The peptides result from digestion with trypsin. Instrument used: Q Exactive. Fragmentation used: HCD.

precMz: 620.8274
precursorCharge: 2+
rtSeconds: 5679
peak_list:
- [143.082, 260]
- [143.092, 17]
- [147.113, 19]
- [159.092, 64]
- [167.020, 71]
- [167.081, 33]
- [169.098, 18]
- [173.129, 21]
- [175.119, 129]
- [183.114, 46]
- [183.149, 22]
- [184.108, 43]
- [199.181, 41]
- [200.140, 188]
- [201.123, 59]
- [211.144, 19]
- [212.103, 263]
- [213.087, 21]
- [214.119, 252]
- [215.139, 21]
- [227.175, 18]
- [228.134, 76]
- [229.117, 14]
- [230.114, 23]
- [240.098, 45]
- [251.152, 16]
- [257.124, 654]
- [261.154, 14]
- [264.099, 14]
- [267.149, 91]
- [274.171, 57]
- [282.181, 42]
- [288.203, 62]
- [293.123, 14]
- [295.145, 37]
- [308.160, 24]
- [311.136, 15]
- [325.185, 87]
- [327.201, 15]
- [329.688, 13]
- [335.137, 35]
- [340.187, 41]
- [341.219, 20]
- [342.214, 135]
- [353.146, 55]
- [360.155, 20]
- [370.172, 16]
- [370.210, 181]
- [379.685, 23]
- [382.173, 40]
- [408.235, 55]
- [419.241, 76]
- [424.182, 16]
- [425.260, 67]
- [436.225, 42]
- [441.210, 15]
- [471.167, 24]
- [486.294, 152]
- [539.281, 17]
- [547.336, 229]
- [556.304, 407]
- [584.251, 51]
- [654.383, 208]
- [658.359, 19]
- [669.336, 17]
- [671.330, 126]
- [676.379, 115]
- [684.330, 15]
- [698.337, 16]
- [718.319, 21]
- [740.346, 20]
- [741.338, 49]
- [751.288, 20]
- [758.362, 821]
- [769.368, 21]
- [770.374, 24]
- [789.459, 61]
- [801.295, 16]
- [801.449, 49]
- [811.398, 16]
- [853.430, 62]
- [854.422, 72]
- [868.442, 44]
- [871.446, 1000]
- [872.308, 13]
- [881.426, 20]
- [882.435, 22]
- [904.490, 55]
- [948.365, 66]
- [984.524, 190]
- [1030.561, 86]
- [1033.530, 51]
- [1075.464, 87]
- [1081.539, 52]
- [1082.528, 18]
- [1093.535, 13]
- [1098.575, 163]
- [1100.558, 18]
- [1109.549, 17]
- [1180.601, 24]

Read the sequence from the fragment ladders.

Charge 2+ and m/z 620.8274 put the neutral mass of the precursor at 1239.640 Da.

The y ions, taken from the C-terminus, build up from water plus a proton (19.018):
y1 175.119: +156.101 = R
y2 288.203: +113.084 = L/I
y3 425.260: +137.057 = H
y4 556.304: +131.044 = M
y5 671.330: +115.026 = D
y6 758.362: +87.032 = S
y7 871.446: +113.084 = L/I
y8 984.524: +113.078 = L/I
y9 1098.575: +114.051 = N
The last y ion falls 142.07 short of MH+, which corresponds to possibly A + A

Starting from a proton (1.007), the b series reads from the N-terminus:
b? 143.082: +142.075 = possibly A + A
b? 257.124: +114.042 = N
b? 370.210: +113.086 = L/I

Partial sequence: [gap 142.075]NLLSDMHLR. L = Leu or Ile.

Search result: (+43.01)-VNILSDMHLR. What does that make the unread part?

142.075: (+43.01)-V, 142.074 by calculation
Its calculated mass is 1239.639 Da, and the precursor gives 1239.640.

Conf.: 0.85
Peaks accounted for: 143.08 [b1+], 173.13 [internal LS-CO], 175.12 [y1+], 183.11 [internal LS-H2O], 199.18 [internal IL-CO], 200.14 [internal NI-CO], 201.12 [internal LS], 227.18 [internal IL], 228.13 [internal NI], 240.10 [b2-NH3+], 251.15 [internal HL], 257.12 [b2+], 288.20 [y2+], 341.22 [internal NIL], 342.21 [a3+], 370.21 [b3+], 379.69 [y6++], 408.24 [y3-NH3+], 425.26 [y3+], 436.23 [y7++], 471.17 [internal SDMH], 539.28 [y4-NH3+], 556.30 [y4+], 671.33 [y5+], 740.35 [y6-H2O+], 741.34 [y6-NH3+], 758.36 [y6+], 853.43 [y7-H2O+], 854.42 [y7-NH3+], 871.45 [y7+], 984.52 [y8+], 1081.54 [y9-NH3+], 1098.58 [y9+]